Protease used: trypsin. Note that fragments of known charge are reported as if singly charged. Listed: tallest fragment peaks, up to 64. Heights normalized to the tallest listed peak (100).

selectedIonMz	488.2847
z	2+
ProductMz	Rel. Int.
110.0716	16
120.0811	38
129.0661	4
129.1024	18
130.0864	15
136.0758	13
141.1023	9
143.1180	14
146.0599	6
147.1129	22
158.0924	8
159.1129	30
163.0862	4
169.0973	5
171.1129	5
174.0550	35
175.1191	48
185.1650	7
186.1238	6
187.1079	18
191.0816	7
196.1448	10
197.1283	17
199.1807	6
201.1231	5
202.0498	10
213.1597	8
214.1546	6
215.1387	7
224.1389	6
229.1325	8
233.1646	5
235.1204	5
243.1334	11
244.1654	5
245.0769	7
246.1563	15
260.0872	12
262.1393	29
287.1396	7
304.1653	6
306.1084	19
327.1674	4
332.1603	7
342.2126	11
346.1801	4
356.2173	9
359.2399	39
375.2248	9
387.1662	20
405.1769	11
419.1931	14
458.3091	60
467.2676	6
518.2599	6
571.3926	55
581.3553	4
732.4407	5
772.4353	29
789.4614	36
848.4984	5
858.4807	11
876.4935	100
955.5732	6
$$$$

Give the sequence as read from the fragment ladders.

Neutral mass 974.555 Da (precursor m/z 488.2847, 2+).

y-ion series, C-terminus onward, starting at 19.018 (water plus a proton):
y1 175.1191: +156.1013 = R
y2 246.1563: +71.0372 = A
y3 359.2399: +113.0836 = L/I
y4 458.3091: +99.0692 = V
y5 571.3926: +113.0835 = L/I
y? 789.4614: +218.0688 = maybe A + M(+15.99), or M + S; order not shown
y? 876.4935: +87.0321 = S
End of the y ladder to MH+: 99.07 = V

Start at 1.007 (a proton) and follow the b series from the N-terminus:
b2 187.1079: +186.1006 = maybe S + V; order not shown
b? 405.1769: +218.0690 = maybe A + M(+15.99), or M + S; order not shown
b? 518.2599: +113.0830 = L/I

Putting the steps together: VS[218.0690 Da]LVLAR. This is not a full sequence. L = Leu or Ile.

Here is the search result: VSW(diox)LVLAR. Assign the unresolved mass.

218.0690 Da is W(diox), whose residues add up to 218.069.
The whole peptide comes to 974.555 Da, against 974.555 measured.

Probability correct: 90%
Explained peaks: y1-NH3 158.0924 | a2 159.1129 | b2-H2O 169.0973 | y1 175.1191 | LV-CO internal 185.1650 | b2 187.1079 | LV internal 213.1597 | y2-NH3 229.1325 | y2 246.1563 | W(diox)L-CO internal 304.1653 | SW(diox) internal 306.1084 | W(diox)L internal 332.1603 | y3-NH3 342.2126 | y3 359.2399 | b3-H2O 387.1662 | b3 405.1769 | SW(diox)L internal 419.1931 | y4 458.3091 | b4 518.2599 | y5 571.3926 | y6-NH3 772.4353 | y6 789.4614 | y7-H2O 858.4807 | y7 876.4935